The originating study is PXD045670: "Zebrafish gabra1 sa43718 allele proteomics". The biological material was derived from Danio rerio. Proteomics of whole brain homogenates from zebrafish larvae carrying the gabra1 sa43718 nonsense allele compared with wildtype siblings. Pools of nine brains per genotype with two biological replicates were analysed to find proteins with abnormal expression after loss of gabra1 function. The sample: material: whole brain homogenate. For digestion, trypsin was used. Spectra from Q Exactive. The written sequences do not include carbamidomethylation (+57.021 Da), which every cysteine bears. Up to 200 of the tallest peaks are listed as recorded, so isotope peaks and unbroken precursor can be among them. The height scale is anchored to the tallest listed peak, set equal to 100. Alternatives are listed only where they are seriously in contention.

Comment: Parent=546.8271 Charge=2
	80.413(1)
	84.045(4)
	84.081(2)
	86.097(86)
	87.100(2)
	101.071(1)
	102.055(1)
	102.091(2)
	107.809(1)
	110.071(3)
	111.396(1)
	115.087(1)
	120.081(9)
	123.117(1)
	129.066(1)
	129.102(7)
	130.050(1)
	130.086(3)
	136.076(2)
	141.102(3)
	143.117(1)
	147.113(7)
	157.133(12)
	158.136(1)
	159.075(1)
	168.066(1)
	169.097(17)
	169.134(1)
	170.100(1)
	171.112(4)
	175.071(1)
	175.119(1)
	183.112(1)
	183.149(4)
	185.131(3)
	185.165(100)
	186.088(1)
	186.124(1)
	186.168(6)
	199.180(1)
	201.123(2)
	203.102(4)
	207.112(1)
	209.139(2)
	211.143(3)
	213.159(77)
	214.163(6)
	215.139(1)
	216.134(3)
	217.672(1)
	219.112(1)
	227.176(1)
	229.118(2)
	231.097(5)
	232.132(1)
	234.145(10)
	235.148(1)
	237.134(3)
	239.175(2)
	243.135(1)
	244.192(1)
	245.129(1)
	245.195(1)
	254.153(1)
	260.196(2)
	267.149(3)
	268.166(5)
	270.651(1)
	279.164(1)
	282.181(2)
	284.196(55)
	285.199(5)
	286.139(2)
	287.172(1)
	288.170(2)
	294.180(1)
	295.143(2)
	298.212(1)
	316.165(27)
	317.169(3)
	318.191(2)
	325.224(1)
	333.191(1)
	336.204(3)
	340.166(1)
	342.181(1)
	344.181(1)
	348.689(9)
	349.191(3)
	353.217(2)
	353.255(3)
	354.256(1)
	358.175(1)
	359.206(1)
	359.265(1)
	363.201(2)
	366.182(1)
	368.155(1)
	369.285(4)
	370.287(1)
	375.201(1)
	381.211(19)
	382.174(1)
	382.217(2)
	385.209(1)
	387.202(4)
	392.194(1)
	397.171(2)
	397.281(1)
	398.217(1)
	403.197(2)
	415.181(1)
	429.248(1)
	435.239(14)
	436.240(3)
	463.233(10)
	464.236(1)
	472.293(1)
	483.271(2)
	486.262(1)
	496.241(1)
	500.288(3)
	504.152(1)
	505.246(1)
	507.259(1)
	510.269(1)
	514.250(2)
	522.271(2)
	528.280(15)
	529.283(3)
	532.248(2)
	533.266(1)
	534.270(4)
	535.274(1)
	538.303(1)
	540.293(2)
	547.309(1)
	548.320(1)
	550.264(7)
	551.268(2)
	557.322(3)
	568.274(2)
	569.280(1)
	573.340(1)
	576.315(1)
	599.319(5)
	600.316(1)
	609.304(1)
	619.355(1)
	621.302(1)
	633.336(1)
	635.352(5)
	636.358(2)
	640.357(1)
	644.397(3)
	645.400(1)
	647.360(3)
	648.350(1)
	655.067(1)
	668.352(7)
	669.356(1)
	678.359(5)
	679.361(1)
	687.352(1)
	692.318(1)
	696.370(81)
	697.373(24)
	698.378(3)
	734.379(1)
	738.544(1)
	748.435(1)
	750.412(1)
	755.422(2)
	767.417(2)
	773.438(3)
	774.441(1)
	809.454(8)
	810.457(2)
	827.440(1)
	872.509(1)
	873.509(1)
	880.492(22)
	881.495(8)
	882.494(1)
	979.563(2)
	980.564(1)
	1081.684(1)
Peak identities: 147.113 (y1), 234.145 (y2), 381.211 (y3), 528.280 (y4), 599.319 (y5), 696.370 (y6), 348.689 (y6^2+), 809.454 (y7), 880.492 (y8), 979.563 (y9), 213.159 (b2), 284.196 (b3), 397.281 (b4), 129.102 (y1-H2O), 130.086 (y1-NH3), 216.134 (y2-H2O), 363.201 (y3-H2O), 510.269 (y4-H2O), 678.359 (y6-H2O), 185.165 (a2), 369.285 (a4), 141.102 (internal PA-CO), 143.117 (internal VA-CO), 169.097 (internal PA), 171.112 (internal VA), 183.149 (internal IP-CO), 211.143 (internal IP), 219.112 (internal AF), 267.149 (internal FF-CO), 282.181 (internal AIP), 295.143 (internal FF), 316.165 (internal PAF), 353.217 (internal AIPA), 366.182 (internal AFF), 382.174 (internal FFS), 429.248 (internal IPAF), 463.233 (internal PAFF), 550.264 (internal PAFFS), 84.081 (imm(K-NH3)), 86.097 (imm(L/I)), 120.081 (imm(F)), 87.100 (imm(L/I) M+1), 170.100 (internal PA M+1), 186.168 (a2 M+1), 214.163 (b2 M+1), 235.148 (y2 M+1), 285.199 (b3 M+1), 317.169 (internal PAF M+1), 349.191 (y6^2+ M+1), 370.287 (a4 M+1), 382.217 (y3 M+1), 464.236 (internal PAFF M+1), 529.283 (y4 M+1), 551.268 (internal PAFFS M+1), 679.361 (y6-H2O M+1), 697.373 (y6 M+1), 698.378 (y6 M+2), 810.457 (y7 M+1), 881.495 (y8 M+1), 882.494 (y8 M+2), 980.564 (y9 M+1)
Best candidate: LVAIPAFFSK
Probability correct: 99%
Modifications: none
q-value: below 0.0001
From protein: Opsin-1, short-wave-sensitive 1 (opn1sw1, Q9W6A9)
Residues: 280-289
Organism: Danio rerio
Measured neutral mass: 1091.640 Da
Stretches of unproven order: none
Apparently also in the isolation window: HVVFGQVVEGLDVIK (3+), giving 237.134 (b2), 260.196 (y2), 336.204 (b3), 359.265 (y3), 483.271 (b4), 540.293 (b5), 644.397 (y6), 668.352 (b6), 767.417 (b7), 773.438 (y7), 872.509 (y8)